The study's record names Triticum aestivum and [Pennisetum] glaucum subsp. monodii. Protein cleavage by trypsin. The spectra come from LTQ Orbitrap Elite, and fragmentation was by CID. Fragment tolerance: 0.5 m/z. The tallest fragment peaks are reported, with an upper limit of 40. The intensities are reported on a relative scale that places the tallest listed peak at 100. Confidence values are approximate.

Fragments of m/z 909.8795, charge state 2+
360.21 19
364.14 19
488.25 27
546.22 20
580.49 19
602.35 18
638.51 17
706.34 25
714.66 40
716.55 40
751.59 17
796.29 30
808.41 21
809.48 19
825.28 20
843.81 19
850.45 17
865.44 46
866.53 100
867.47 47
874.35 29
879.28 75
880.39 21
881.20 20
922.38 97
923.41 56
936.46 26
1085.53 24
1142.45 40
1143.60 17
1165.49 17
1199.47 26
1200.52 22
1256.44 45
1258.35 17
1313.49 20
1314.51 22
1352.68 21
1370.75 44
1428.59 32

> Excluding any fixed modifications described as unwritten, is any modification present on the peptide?
Nope.

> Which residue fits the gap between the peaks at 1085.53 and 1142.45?
Subtraction gives 56.92, which matches the residue mass of glycine (G) (57.02).

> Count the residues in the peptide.
It contains 23 residues.

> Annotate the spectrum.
{"360.21": "y3+", "364.14": "a5+", "488.25": "b7-H2O+", "580.49": "y5+", "602.35": "b9-H2O+", "714.66": "y18++", "796.29": "y19++", "808.41": "y9+", "865.44": "y10+", "879.28": "b12-H2O+", "880.39": "b12-H2O+ isotope", "922.38": "y11+", "923.41": "y11+ isotope", "936.46": "b13-H2O+", "1085.53": "y12+", "1142.45": "y13+", "1143.60": "y13+ isotope", "1199.47": "y14+", "1200.52": "y14+ isotope", "1256.44": "y15+", "1313.49": "y16+", "1370.75": "y17+"}

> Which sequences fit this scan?
GGGGYGGGGGGYGGGGGGYGGQR
Confidence: near certain
Next best: none found

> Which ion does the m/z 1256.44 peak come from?
The peak at m/z 1256.44 is y15+: the last 15 residues (GGGYGGGGGGYGGQR), charge 1+.